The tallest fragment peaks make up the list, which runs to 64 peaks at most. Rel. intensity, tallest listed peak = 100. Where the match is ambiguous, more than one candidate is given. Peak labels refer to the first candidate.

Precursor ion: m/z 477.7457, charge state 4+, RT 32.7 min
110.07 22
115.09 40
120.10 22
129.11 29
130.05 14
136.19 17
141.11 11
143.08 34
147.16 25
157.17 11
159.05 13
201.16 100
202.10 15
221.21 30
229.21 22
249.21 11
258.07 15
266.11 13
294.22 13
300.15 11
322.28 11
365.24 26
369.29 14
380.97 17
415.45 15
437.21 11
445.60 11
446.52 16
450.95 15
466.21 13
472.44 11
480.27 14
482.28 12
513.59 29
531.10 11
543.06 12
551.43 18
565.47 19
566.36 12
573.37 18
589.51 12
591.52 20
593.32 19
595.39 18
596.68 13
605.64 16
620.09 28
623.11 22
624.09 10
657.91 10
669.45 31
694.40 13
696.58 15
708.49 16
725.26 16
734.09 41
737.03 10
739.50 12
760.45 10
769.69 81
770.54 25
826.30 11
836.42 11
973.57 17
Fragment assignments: {"y1": 147.16, "y2": 294.22, "y3": 365.24, "y4": 480.27, "y5": 595.39, "y6": 708.49, "y7": 836.42, "y8": 973.57, "y9(2+)": 551.43, "y10(2+)": 620.09, "y11(2+)": 669.45, "y12(2+)": 734.09, "y13(2+)": 769.69, "y14(2+)": 826.30, "b2": 143.08, "b3": 258.07, "y1-H2O": 129.11, "a2": 115.09, "imm(H)": 110.07, "imm(F)": 120.10}
Proposed peptide: AADLAEVHQHKIDDAFK
Est. probability: 99%
Chemical formula: C84H130N24O27
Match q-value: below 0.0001
Protein: B-box zinc finger domain-containing protein (TGME49_271880, S8EYN4)
Residues: 270-286
Precursor neutral mass: 1906.954 Da
Order taken from the database: none

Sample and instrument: Species: Toxoplasma gondii. Protease: trypsin. The mass spectrometer used for acquisition was Orbitrap Eclipse. MS2 resolution: low (0.5 m/z tolerance).